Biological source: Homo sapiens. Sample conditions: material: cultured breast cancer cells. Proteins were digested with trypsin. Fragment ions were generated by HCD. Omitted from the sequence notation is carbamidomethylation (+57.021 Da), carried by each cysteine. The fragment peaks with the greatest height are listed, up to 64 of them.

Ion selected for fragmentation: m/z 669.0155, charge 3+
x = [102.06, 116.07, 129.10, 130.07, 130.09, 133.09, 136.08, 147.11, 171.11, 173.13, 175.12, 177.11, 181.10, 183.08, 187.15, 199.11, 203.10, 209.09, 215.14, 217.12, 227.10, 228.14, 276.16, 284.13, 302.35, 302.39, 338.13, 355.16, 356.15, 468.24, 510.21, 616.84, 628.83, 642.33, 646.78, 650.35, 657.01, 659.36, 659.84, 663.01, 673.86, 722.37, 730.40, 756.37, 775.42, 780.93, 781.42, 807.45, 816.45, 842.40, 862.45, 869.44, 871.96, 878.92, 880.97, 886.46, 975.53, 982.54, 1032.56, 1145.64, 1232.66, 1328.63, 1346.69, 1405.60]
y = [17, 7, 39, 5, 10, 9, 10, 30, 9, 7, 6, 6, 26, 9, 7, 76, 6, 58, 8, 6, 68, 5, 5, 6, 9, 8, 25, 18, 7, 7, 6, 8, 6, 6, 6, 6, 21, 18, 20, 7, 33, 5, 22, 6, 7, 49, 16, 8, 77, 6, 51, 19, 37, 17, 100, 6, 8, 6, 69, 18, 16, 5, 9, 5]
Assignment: [Acetyl]-TTEATLNSLGISEELKEK
Est. probability: 99%
Could also be: -
PTMs: acetylation on the N-terminus
Share of listed intensity explained: 62%
From protein: Tyrosine-protein kinase receptor UFO (AXL, P30530)
Measured neutral mass: 2004.025 Da
Order not fixed by the main ion series: T1-T2, E13-K16
Fragment ions:
Imm-E: 102.06
a1+: 116.07
y1-H2O+: 129.10
y2-NH3++: 130.07
y1-NH3+: 130.09
y1+: 147.11
int. LG: 171.11
int. TL-CO: 187.15
int. TL: 215.14
a2+: 217.12
b2-H2O+: 227.10
int. LN: 228.14
y2+: 276.16
b3-H2O+: 356.15
y11++: 616.84
precursor-H2O+++: 663.01
y12++: 673.86
y13++: 730.40
y6+: 775.42
y14++: 780.93
y15-H2O++: 807.45
y15++: 816.45
b8-H2O+: 842.40
y7+: 862.45
y16-H2O++: 871.96
y16++: 880.97
y8+: 975.53
y9+: 1032.56
y10+: 1145.64
y11+: 1232.66
y12+: 1346.69